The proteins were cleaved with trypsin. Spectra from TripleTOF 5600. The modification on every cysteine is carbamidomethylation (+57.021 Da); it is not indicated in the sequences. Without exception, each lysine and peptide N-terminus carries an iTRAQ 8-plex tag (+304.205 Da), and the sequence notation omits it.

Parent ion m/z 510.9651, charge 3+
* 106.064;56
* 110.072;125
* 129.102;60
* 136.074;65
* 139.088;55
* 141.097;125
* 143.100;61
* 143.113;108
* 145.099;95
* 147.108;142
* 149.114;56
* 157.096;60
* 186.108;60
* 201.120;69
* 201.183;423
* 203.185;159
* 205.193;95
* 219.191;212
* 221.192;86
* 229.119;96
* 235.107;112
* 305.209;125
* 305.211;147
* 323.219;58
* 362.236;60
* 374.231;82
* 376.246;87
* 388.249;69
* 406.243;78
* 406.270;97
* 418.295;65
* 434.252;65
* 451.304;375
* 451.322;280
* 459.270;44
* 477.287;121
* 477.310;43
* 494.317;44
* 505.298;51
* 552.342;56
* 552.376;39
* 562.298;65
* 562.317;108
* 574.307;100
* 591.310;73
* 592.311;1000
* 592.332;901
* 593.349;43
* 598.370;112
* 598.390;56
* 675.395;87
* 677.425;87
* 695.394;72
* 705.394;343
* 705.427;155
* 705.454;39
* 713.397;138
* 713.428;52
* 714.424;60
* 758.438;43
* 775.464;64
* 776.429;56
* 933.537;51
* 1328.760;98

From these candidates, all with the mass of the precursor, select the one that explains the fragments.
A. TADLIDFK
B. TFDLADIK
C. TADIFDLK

A, peptide TADLIDFK.

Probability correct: 0.99
Annotation:
451.322 → y1
598.390 → y2
713.428 → y3
406.270 → b1
477.287 → b2
592.332 → b3
705.394 → b4
933.537 → b6
695.394 → y3-H2O
459.270 → b2-H2O
574.307 → b3-H2O
677.425 → a4
505.298 → prec-NH3+++
305.211 → cleaved tag